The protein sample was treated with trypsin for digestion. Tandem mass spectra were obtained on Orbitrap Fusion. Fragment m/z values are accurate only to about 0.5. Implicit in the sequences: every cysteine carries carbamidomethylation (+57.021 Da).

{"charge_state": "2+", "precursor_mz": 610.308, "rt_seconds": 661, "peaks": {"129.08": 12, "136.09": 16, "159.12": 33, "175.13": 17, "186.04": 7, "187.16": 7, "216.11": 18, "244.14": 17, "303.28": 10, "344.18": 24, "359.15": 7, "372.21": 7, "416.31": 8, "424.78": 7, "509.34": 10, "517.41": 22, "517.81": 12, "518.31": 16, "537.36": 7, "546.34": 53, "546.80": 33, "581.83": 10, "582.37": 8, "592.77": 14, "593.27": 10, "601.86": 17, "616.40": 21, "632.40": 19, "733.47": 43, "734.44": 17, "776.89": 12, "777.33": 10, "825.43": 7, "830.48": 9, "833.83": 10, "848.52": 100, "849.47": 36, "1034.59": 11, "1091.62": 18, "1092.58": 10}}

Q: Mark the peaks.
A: 848.52 [y7]; 546.34 [y9(2+)]; 733.47 [y6]; 849.47 [y7+i]; 159.12 [W immonium]; 344.18 [a4]; 517.41 [y4]; 632.40 [y5]; 1091.62 [y9]; 175.13 [y1]; 734.44 [y6+i]; 517.81 [y8(2+)]; 129.08 [b2]; 1034.59 [y8]; 581.83 [y10(2+)]; 303.28 [y2]; 1092.58 [y9+i]; 830.48 [y7-18]; 416.31 [y3]; 424.78 [y7(2+)]; 372.21 [b4]; 537.36 [y9-18(2+)]; 186.04 [b3]

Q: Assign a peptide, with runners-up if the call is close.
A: GAGWDTDTIKR
Confidence: confident
Close rivals: none

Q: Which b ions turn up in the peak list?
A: b2, b3 and b4.

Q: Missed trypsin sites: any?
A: 1, located after K10.